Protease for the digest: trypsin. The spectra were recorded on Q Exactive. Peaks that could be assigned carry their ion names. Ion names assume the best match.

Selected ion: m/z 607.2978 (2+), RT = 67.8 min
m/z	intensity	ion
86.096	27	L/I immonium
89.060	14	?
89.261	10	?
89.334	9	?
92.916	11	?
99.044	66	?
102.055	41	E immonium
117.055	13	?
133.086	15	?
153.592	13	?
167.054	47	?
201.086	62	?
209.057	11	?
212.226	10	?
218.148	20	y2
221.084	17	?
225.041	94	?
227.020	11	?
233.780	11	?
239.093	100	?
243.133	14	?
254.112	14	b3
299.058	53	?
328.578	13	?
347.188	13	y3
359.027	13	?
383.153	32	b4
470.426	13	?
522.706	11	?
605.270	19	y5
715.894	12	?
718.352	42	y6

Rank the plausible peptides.
1. (pyro)-QAAEILEEEAK - 0.99

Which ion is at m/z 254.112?
The peak at m/z 254.112 belongs to b3, i.e. the first 3 residues (QAA), charge 1+.

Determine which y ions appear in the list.
y2, y3, y5 and y6.

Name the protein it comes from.
Small ribosomal subunit protein uS2 (rpsB, A0A0K2GB56), residues 75 to 85.

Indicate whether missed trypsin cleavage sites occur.
No.